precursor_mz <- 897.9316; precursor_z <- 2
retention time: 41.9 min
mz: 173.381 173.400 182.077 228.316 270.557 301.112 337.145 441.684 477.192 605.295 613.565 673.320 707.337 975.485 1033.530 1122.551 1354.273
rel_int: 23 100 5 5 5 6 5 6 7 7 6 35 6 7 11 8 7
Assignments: 477.192 [y5+], 673.320 [y7+], 605.295 [b5+], 975.485 [b9+], 1122.551 [b10+], 301.112 [y3-H2O+]
Assignment: LNVDYIEAGFPVASQGD
Probability: 90%
Theoretical neutral mass: 1793.8472 Da; Mass error: +0.8 ppm; Intensity explained: 28%; Cleavages seen: 4 of 16; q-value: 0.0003; Protein: 2-isopropylmalate synthase (leuA1, A0A0D8FWY0); Protein positions: 38-54; Organism: Ferrimicrobium acidiphilum; Measured neutral mass: 1793.849 Da

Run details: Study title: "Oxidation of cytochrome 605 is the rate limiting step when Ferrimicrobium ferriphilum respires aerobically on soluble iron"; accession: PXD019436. Derived from Ferrimicrobium acidiphilum DSM 19497. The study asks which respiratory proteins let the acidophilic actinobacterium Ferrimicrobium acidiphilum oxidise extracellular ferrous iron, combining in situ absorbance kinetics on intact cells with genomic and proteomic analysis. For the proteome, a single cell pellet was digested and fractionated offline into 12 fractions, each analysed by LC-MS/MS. Recorded for this sample: run type: fraction series; strain: DSM 19497; material: cells; fraction: basic reverse phase fraction 09. The digesting enzyme was trypsin. Run on Orbitrap Fusion, fragmented with HCD.